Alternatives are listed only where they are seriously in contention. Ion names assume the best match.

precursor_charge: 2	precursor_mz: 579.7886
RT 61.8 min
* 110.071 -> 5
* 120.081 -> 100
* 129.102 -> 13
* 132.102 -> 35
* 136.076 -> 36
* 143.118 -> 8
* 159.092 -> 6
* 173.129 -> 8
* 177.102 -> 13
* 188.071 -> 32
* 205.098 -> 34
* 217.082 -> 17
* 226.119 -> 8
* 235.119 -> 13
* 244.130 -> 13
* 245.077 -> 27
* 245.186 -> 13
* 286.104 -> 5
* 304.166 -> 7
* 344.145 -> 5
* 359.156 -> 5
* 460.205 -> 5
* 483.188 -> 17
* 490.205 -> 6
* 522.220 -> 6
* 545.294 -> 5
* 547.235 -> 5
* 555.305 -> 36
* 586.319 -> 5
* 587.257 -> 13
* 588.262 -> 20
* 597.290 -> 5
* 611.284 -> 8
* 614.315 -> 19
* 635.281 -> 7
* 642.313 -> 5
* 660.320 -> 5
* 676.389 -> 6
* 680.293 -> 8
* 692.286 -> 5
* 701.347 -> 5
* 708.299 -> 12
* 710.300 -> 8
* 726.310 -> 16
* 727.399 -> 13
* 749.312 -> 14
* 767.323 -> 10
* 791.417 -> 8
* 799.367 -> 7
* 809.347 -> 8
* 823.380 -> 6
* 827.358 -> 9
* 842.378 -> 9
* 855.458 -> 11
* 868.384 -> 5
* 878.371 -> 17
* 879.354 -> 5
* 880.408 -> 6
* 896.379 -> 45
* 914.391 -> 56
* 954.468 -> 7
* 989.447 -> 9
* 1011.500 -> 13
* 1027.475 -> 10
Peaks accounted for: 120.081 (imm F), 132.102 (y1), 136.076 (imm Y), 177.102 (a2), 205.098 (b2), 217.082 (int DT), 244.130 (int DK), 245.186 (y2), 359.156 (int DKD), 460.205 (int DKDT), 483.188 (b4), 522.220 (int YDKD), 611.284 (b5), 676.389 (y6), 708.299 (b6-H2O), 726.310 (b6), 791.417 (y7), 799.367 (a7), 809.347 (b7-H2O), 827.358 (b7), 896.379 (b8-H2O), 914.391 (b8), 1011.500 (y9), 1027.475 (b9)
Possible sequences:
1. FGYDKDTSLL | confident
Modified residues: none
Calculated mass: 1157.5605 Da
Precursor error: +1.9 ppm
Bond coverage: 9 of 9

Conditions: Species of origin: Homo sapiens. HLA class I immunopeptidome of a patient-derived epithelioid mesothelioma cell line, explored to find candidate tumor antigens (cancer testis antigens, endogenous retrovirus-derived and modified peptides) for vaccines. HLA-I peptides were immunoprecipitated from one cell line and fractionated into 10 pooled RP-HPLC fractions, each analysed by LC-MS/MS. The samples were not digested with a protease. Acquisition instrument: Orbitrap Fusion.